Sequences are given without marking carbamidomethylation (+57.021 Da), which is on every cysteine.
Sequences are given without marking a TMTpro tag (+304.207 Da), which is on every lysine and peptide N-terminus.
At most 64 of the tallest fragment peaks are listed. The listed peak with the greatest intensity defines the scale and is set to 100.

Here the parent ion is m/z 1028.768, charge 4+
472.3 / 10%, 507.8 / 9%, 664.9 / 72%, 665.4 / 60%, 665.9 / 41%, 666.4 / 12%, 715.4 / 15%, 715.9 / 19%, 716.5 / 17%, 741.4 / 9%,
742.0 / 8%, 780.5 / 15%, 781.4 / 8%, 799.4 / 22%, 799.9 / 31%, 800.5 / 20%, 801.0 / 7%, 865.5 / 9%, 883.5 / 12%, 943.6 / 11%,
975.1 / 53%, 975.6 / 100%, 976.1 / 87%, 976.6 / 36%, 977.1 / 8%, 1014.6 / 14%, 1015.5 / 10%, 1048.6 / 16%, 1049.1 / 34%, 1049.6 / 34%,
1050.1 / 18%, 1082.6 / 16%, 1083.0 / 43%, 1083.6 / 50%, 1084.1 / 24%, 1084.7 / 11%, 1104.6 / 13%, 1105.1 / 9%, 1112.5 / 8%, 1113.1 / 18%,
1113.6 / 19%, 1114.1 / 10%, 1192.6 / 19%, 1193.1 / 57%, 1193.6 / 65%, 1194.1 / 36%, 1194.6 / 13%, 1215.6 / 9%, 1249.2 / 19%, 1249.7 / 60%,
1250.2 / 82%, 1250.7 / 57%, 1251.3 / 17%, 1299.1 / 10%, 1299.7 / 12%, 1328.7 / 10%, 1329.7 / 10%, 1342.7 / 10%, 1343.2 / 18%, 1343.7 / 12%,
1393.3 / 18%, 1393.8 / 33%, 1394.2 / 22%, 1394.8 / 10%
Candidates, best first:
  EM(+15.99)AQYASNITSVLCQFPSQQIANILDSHAATLNR, probability 0.90
PTMs: oxidation on M2
Calculated mass: 4111.0428 Da
Bonds covered: 10 of 33
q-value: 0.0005
Protein match: Acetyl-CoA carboxylase 1 (ACACA, Q13085)
Organism: Homo sapiens
Neutral mass: 4111.043 Da
Order taken from the database: E1-Q4, S7-N8, T10-S11, L13-C14, P17-R34
Fragment assignments: 742.0 (y20+++); 780.5 (b4); 781.4 (b4 iso1); 943.6 (b5); 975.1 (y18++); 1014.6 (b6); 1015.5 (b6 iso1); 1048.6 (y19++); 1083.6 (b7-H2O); 1112.5 (y20++); 1192.6 (y21++ or y11-H2O); 1215.6 (b8); 1249.2 (y22++); 1299.1 (y23++); 1328.7 (b9); 1329.7 (b9 iso1)

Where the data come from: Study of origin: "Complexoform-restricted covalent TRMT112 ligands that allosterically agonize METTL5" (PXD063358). Species: Homo sapiens. Experimental condition: strain: Ramos; material: cells; extract: streptavidin enrichment of probe-labelled proteins (protein-directed ABPP); method: TMT multiplex, MS3, Orbitrap; multiplexed conditions: DMSO or competitors FWG-1A, FWG-1B, FWG-2A, FWG-2B (50 µM, 3 h) followed by alkyne probes FWG-3A, FWG-3B, FWG-4A, FWG-4B (10 µM, 1 h); fraction: 01. Digested with trypsin. Method used for fragmentation: CID. Fragments were measured at unit resolution, so match them within 0.5 m/z.